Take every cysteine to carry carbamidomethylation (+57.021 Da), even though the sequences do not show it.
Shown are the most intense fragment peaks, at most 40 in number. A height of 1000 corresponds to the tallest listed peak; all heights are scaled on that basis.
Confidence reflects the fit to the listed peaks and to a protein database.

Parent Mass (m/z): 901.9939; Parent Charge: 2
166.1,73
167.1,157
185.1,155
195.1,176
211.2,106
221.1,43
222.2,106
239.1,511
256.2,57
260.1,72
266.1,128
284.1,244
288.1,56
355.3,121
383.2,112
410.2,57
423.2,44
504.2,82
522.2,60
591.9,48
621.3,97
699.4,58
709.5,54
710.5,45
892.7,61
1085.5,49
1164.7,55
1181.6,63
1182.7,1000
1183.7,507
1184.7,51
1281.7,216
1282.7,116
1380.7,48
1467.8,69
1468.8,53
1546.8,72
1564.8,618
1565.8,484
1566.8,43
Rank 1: THPSVVPGSIAFSLPQR(+10.01)
Match confidence: 0.99
Modified residues: a heavy SILAC label on R17
Formula: C75[13C]6H129N19[15N]4O23
Calculated mass: 1801.9714 Da
Error: +1.0 ppm
Cleavages seen: 8 of 16
Taxon: Homo sapiens
Neutral mass: 1801.973 Da
Peak annotations: 167.1 -> y1-H2O | 185.1 -> y1 | 211.2 -> a2 | 221.1 -> b2-H2O | 222.2 -> b2-NH3 | 239.1 -> b2 | 410.2 -> y3 | 423.2 -> b4 | 504.2 -> b5-H2O | 522.2 -> b5 | 591.9 -> y11^2+ | 621.3 -> b6 | 1085.5 -> y10 | 1164.7 -> y11-H2O | 1182.7 -> y11 | 1183.7 -> y11 isotope | 1281.7 -> y12 | 1282.7 -> y12 isotope | 1380.7 -> y13 | 1467.8 -> y14 | 1468.8 -> y14 isotope | 1546.8 -> y15-H2O | 1564.8 -> y15 | 1565.8 -> y15 isotope

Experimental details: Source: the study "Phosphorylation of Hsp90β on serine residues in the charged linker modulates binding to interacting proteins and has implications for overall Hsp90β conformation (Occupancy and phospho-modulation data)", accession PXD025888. The sample originates from Homo sapiens. Spectra from Orbitrap Fusion. Fragment masses are of low resolution, good to about 0.5 m/z.